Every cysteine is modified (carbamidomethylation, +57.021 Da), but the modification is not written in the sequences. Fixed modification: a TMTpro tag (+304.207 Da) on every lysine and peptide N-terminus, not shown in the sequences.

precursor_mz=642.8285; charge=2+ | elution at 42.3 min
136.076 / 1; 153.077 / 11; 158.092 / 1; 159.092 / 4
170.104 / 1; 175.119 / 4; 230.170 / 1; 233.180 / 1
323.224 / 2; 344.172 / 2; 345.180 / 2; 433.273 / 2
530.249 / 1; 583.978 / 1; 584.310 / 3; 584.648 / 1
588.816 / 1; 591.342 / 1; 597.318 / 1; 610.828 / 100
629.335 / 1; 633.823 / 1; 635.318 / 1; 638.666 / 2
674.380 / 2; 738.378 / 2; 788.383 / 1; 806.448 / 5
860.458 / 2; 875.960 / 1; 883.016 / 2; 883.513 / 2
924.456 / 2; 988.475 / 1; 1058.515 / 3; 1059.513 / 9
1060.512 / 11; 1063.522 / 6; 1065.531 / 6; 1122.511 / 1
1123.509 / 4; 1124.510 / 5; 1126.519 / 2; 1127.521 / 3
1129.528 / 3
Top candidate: QTGM[Oxidation]WWR - fairly high, 90%
Mods: oxidation on M4; Elemental formula: C52[13C]7H86N14[15N]2O14S; Share of listed intensity explained: 57%; Bond coverage: 5 of 6; Taxon: Mus musculus; Stretches of unproven order: T2-G3
Ion assignments: y1 = 175.12 | b1 = 433.27 | b3 = 591.34 | b4 = 738.38 | b5 = 924.46 | y1-NH3 = 158.09 | y2-NH3 = 344.17 | y3-NH3 = 530.25 | y6-CH4SO = 788.38 | b4-CH4SO = 674.38 | b5-CH4SO = 860.46 | precursor-CH4SO²⁺ = 610.83 | precursor-H2O²⁺ = 633.82 | imm(W) = 159.09

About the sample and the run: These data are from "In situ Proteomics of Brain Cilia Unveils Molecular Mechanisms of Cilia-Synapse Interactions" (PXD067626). The sample was sourced from Mus musculus. Recorded for this sample: extract: streptavidin-enriched biotinylated proteins; fraction: fraction 11. The proteins underwent trypsin digestion. Acquired with HCD fragmentation.